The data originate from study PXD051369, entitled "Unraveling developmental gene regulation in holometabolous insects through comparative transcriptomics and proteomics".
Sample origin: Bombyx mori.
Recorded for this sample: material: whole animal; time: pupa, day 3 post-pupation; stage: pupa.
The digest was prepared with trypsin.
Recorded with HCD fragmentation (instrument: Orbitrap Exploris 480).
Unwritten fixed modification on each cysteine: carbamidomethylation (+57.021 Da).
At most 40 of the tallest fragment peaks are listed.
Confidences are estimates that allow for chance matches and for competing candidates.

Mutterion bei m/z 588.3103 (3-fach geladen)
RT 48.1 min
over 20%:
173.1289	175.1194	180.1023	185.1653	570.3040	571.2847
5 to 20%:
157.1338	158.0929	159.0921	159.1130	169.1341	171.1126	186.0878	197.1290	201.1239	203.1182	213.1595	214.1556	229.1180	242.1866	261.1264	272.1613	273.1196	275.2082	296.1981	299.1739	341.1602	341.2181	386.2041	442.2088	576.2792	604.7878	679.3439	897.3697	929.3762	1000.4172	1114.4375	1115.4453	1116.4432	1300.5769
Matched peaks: y10^2+ (576.2792); y11^2+ (604.7878); b2 (213.1595); b3 (341.2181); y2-NH3 (201.1239); a2 (185.1653)
Match: LVQITGPNEENVNHAK
Confidence in the match: 90%
Modifications: none | Chemical formula: C75H123N23O26 | Theoretical neutral mass: 1761.9010 Da | Precursor mass error: +4.6 ppm | Backbone bonds with an ion: 4 of 15 | Precursor neutral mass: 1761.909 Da